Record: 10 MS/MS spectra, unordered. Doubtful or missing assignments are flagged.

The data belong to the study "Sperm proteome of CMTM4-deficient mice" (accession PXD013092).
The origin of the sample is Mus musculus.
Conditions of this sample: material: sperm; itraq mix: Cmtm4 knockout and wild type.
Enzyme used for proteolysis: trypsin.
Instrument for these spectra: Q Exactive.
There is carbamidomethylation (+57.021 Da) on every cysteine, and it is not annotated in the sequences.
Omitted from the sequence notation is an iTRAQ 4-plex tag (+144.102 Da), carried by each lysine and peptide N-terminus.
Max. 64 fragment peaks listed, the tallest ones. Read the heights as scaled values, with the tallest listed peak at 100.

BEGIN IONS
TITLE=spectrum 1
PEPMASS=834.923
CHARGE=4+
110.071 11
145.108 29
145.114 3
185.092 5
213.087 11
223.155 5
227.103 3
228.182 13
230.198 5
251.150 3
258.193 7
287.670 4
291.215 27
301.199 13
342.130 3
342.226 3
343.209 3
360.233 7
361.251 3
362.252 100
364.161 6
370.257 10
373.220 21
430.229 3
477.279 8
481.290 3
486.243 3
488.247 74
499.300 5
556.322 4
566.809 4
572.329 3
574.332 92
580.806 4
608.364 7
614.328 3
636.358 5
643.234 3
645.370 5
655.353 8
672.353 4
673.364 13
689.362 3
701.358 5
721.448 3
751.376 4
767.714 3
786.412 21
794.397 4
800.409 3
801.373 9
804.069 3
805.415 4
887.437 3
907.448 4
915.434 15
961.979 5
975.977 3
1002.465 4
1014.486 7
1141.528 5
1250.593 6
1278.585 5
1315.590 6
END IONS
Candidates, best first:
  IDDPTDSKPEDWDKPEHIPDPDAK - firm, 99%
Chemical formula: C136[13C]12H226N34[15N]4O49; Share of listed intensity explained: 77%; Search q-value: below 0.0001; Source protein: Calreticulin (Calr, P14211); Stretches of unproven order: P4-D6, S7-K8, P9-E16, H17-I18
Fragment assignments:
ion	m/z
y2	362.25
y4	574.33
b3	488.25
tag ion	145.11
y1	291.22
y6	786.41
b2	373.22
int. PEDWDK	915.43
int. PTDSK	673.36
int. DP	213.09
Imm-H	110.07
int. KP	370.26
b6	801.37
y3	477.28
b1	258.19
int. PEH	364.16
int. KPE	499.30
int. KPEH	636.36
int. DP-CO	185.09
a1	230.20
int. HI-CO	223.16
y4-H2O	556.32
y4(2+)	287.67
b8(2+)	580.81
y5	689.36
int. KPED	614.33
b16(3+)	767.71
int. KPE-H2O	481.29
int. HI	251.15
int. PE	227.10
int. PED	342.13
int. PEDWD	643.23

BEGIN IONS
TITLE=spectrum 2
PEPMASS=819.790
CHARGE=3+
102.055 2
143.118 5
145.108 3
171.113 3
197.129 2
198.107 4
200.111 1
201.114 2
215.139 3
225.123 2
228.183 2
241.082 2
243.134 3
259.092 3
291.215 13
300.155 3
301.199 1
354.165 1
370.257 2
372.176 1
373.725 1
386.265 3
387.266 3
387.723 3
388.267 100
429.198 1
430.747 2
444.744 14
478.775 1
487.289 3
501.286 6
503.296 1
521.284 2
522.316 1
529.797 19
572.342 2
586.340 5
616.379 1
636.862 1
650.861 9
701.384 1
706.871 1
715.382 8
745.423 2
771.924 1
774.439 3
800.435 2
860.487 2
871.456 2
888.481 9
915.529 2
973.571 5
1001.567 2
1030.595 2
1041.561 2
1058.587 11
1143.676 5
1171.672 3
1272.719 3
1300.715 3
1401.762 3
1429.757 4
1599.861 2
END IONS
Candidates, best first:
  RPFTQNLGLEELGIELDPK - firm, 99%
Chemical formula: C105[13C]6H181N27[15N]2O33; Share of listed intensity explained: 90%; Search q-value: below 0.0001; Source protein: Dihydrolipoyl dehydrogenase, mitochondrial (Dld, O08749); Stretches of unproven order: R1-Q5
Fragment assignments:
ion	m/z
y2	388.27
b8(2+)	529.80
b6(2+)	444.74
y1	291.22
b8	1058.59
b10(2+)	650.86
b6	888.48
b11(2+)	715.38
b7(2+)	501.29
int. LG-CO	143.12
a9	1143.68
b9(2+)	586.34
a7	973.57
b11	1429.76
int. LE	243.13
tag ion	145.11
b10	1300.72
a11	1401.76
b9	1171.67
int. LE-CO	215.14
int. LG	171.11
b5(2+)	387.72
b5	774.44
int. EE	259.09
int. GLE	300.16
a10	1272.72
y2-H2O	370.26
b7	1001.57
a6	860.49
b8-NH3(2+)	521.28
b8-NH3	1041.56
int. LE-H2O	225.12
y7	915.53
Imm-E	102.06
y5	745.42
a8	1030.60
b6-NH3	871.46
int. EE-H2O	241.08
b13	1599.86
b13(2+)	800.44
y3	503.30
int. LEE	372.18
int. GLEE	429.20
int. LEE-H2O	354.17
b11-NH3(2+)	706.87
b12(2+)	771.92
y4	616.38

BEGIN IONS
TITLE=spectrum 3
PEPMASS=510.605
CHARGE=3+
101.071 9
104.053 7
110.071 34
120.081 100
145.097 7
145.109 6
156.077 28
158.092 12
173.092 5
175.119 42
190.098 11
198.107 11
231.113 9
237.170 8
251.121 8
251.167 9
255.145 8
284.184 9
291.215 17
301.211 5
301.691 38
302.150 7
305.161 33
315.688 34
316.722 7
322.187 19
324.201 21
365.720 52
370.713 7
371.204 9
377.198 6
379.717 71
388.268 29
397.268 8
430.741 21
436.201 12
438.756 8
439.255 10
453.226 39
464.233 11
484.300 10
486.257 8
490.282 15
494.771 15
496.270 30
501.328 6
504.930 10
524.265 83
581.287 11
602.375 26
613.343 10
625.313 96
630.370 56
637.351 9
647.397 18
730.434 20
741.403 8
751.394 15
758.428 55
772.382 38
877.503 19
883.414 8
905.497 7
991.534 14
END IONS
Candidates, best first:
  RISEQFTAMFR - firm, 99%
Chemical formula: C65[13C]3H108N19[15N]O18S; Share of listed intensity explained: 66%; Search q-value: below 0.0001; Stretches of unproven order: I2-S3
Fragment assignments:
ion	m/z
Imm-F	120.08
y5	625.31
y4	524.27
b5(2+)	379.72
b4	630.37
b5	758.43
y1	175.12
y3	453.23
y6	772.38
b4(2+)	315.69
y2-NH3	305.16
a4	602.38
a5	730.43
a6	877.50
y2	322.19
b7-H2O(2+)	494.77
y1-NH3	158.09
y3-NH3	436.20
b4-NH3	613.34
b3-NH3	484.30
parent-NH3(3+)	504.93
Imm-Q	101.07
b5-NH3(2+)	371.20
b3(2+)	251.17
y7-NH3	883.41
b2-NH3	397.27
b5-NH3	741.40
b5-H2O(2+)	370.71
Imm-M	104.05
int. TA-CO	145.10
b6	905.50
b3	501.33
tag ion	145.11
b1	301.21
int. TA	173.09

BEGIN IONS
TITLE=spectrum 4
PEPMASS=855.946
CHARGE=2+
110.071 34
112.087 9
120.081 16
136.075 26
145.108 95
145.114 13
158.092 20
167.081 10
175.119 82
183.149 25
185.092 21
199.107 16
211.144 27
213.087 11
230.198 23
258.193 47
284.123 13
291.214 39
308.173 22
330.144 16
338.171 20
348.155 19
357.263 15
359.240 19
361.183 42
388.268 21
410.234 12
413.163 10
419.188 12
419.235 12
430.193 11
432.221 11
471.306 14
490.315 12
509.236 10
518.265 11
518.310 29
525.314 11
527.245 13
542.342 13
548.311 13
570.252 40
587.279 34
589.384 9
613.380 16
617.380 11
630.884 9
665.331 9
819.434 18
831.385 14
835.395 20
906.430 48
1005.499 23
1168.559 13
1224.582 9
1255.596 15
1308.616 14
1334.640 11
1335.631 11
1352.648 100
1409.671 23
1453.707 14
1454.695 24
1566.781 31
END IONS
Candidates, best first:
  ITPSYVAFTPEGER - firm, 99%
Chemical formula: C75[13C]3H119N18[15N]O24; Share of listed intensity explained: 58%; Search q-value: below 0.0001; Source protein: Endoplasmic reticulum chaperone BiP (Hspa5, P20029); Stretches of unproven order: F8-T9, P10-E11, G12-E13
Fragment assignments:
ion	m/z
y12	1352.65
tag ion	145.11
y1	175.12
y8	906.43
b1	258.19
y3	361.18
y5-NH3	570.25
y5	587.28
Imm-Y	136.08
y9	1005.50
a1	230.20
int. PS	185.09
y1-NH3	158.09
y7	835.40
int. PSY	348.16
b2	359.24
int. TP	199.11
Imm-F	120.08
int. PSY-H2O	330.14
y11	1255.60
y13	1453.71
y10	1168.56
int. PEG	284.12
y12-NH3	1335.63
b4-H2O	525.31
y12-H2O	1334.64
int. PS-H2O	167.08
Imm-R-NH3	112.09
int. PSYVAF	665.33

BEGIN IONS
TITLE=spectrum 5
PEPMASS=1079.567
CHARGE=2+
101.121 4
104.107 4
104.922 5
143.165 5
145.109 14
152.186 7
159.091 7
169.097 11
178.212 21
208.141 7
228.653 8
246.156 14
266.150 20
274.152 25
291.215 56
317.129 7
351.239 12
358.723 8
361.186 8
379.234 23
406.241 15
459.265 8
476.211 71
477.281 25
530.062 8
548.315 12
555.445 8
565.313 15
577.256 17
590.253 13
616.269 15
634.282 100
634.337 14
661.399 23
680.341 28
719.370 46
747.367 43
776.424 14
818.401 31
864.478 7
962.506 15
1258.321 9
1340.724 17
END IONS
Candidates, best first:
  ESDTGLAPPALWDLAADK - firm, 99%
Chemical formula: C91[13C]6H152N22[15N]2O31; Share of listed intensity explained: 82%; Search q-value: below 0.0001; Source protein: 26S proteasome regulatory subunit 7 (Psmc2, P46471); Stretches of unproven order: P8-L11
Fragment assignments:
ion	m/z
b5	634.28
b3	476.21
y1	291.22
a6	719.37
b6	747.37
b7	818.40
int. PPALWD	680.34
y3	477.28
b1	274.15
y5	661.40
int. LAPP	379.23
int. APP	266.15
b4	577.26
y11	1340.72
y2	406.24
y7	962.51
int. PPALW	565.31
b5-H2O	616.27
tag ion	145.11
y6	776.42
a1	246.16
y4	548.32
int. AP	169.10
b2	361.19
y3-H2O	459.27
Imm-W	159.09

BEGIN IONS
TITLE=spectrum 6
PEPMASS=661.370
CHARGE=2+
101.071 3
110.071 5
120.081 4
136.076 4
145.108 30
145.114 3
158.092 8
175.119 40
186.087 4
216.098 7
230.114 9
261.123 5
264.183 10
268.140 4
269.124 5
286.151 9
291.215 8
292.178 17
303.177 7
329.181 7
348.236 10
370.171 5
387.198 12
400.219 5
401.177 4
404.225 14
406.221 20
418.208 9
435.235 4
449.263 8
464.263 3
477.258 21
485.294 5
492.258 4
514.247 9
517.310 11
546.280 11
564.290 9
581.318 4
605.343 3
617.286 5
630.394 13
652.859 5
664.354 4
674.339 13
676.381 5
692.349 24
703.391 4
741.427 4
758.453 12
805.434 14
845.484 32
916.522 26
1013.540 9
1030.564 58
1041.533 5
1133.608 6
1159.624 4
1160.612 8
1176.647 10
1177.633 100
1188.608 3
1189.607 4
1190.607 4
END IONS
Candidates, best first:
  FNASQLITQR - firm, 99%
Chemical formula: C55[13C]3H96N17[15N]O17; Share of listed intensity explained: 66%; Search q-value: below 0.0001; Source protein: Prohibitin-2 (Phb2, O35129); Stretches of unproven order: none
Fragment assignments:
ion	m/z
y9	1030.56
y1	175.12
y7	845.48
tag ion	145.11
y8	916.52
b5	692.35
b3	477.26
b2	406.22
b1	292.18
y3	404.23
b6	805.43
y5	630.39
b5-H2O	674.34
y3-NH3	387.20
y6	758.45
y4	517.31
b4-H2O	546.28
a1	264.18
y2-NH3	286.15
y9-NH3	1013.54
b4	564.29
int. TQ	230.11
a3	449.26
y1-NH3	158.09
int. SQL	329.18
y2	303.18
int. SQ	216.10
parent-NH3(2+)	652.86
int. ASQL	400.22
Imm-F	120.08
int. NASQ	401.18
int. NA	186.09
a5	664.35
y6-NH3	741.43
Imm-Q	101.07

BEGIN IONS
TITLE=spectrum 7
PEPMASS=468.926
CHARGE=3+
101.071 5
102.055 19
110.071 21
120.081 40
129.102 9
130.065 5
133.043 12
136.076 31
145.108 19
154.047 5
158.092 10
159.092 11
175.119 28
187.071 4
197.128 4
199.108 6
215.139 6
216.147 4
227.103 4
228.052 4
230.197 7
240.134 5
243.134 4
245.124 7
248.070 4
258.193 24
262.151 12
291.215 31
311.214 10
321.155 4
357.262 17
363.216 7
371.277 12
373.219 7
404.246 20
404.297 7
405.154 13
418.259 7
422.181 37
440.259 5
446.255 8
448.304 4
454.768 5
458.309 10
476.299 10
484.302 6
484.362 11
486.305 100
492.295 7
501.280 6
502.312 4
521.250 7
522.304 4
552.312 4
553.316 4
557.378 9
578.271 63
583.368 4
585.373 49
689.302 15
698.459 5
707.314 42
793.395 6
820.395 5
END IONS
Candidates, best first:
  LVEVLEGVCSR - firm, 99%
Chemical formula: C57[13C]3H105N16[15N]O19S; Share of listed intensity explained: 60%; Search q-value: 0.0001; Source protein: Protein disulfide isomerase Creld1 (Creld1, Q91XD7); Stretches of unproven order: none
Fragment assignments:
ion	m/z
b3	486.31
y5	578.27
b4	585.37
y6	707.31
y3	422.18
y1	175.12
b1	258.19
tag ion	145.11
Imm-E	102.06
b2	357.26
y6-H2O	689.30
y3-NH3	405.15
Imm-C(cam)	133.04
y2	262.15
a3	458.31
y1-NH3	158.09
a4	557.38
y4	521.25
a1	230.20
y2-NH3	245.12
int. LE-CO	215.14
y7	820.40
b5	698.46
int. CS	248.07
int. EG	187.07
int. LE	243.13

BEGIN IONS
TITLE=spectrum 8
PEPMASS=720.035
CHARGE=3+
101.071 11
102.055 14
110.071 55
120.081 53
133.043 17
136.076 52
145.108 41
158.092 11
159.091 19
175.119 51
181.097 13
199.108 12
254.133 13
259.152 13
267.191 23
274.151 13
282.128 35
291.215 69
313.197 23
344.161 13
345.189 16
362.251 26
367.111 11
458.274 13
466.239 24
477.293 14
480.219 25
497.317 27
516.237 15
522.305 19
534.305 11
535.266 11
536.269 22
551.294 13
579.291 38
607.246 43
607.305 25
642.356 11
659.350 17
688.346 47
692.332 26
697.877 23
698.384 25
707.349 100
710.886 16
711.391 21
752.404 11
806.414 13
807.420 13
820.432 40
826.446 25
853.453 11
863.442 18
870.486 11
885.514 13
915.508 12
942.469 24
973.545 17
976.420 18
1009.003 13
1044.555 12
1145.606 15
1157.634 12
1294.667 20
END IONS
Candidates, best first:
  DYGVQLVEEGADTFQAK - good, 90%
Chemical formula: C90[13C]6H148N22[15N]2O32; Share of listed intensity explained: 33%; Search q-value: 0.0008; Source protein: Large ribosomal subunit protein uL15m (Mrpl15, Q9CPR5); Stretches of unproven order: D1-G3, V7-A11, D12-Q15
Fragment assignments:
ion	m/z
b5	707.35
y1	291.22
Imm-F	120.08
Imm-Y	136.08
tag ion	145.11
b6	820.43
b4	579.29
y2	362.25
b3	480.22
Imm-E	102.06
a4	551.29
Imm-Q	101.07
y6	853.45

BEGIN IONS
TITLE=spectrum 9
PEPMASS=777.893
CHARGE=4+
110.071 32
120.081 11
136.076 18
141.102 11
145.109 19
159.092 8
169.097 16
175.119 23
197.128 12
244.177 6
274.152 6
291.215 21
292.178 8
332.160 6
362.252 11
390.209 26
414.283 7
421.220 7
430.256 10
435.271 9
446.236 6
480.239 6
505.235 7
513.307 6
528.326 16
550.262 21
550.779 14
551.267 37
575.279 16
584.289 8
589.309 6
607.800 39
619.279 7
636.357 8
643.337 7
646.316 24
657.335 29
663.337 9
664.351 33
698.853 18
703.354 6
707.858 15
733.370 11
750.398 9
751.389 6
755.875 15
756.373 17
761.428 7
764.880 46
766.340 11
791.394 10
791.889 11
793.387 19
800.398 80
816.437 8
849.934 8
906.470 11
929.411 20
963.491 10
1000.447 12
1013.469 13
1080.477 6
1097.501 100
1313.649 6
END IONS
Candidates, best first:
  ETAEAFLGHNVTNAVITVPAYFNDSQR - firm, 99%
Chemical formula: C135[13C]3H210N37[15N]O44; Share of listed intensity explained: 69%; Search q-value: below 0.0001; Stretches of unproven order: T2-A3, I16-V18, Y21-F22, S25-Q26
Fragment assignments:
ion	m/z
y9	1097.50
b14(2+)	800.40
b13(2+)	764.88
b10(2+)	607.80
Imm-H	110.07
b11(2+)	657.34
y3	390.21
b5	646.32
y1	175.12
y7	929.41
tag ion	145.11
b6	793.39
Imm-Y	136.08
b12-H2O(2+)	698.85
b13-NH3(2+)	756.37
int. PA	169.10
b4	575.28
b13-H2O(2+)	755.88
b12(2+)	707.86
b9(2+)	550.78
y8	1000.45
int. VP	197.13
b7	906.47
b14-NH3(2+)	791.89
Imm-F	120.08
int. PA-CO	141.10
b14-H2O(2+)	791.39
b8	963.49
b15(2+)	849.93
y5	619.28
y4	505.24
b1	274.15
int. PAY	332.16
b11	1313.65
y9-NH3	1080.48
b3	446.24

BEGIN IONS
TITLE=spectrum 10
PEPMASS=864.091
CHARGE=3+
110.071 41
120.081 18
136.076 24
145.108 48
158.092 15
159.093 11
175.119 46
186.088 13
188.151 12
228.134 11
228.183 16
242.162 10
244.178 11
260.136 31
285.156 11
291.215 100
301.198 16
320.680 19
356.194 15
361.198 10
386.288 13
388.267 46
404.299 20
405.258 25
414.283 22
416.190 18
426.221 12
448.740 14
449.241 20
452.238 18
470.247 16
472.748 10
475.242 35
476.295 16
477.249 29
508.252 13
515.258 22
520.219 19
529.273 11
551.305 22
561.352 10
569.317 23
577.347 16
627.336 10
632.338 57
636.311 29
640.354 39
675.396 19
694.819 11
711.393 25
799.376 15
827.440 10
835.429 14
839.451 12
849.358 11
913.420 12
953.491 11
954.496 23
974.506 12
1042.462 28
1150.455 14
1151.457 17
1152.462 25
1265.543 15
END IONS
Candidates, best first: no peptide assigned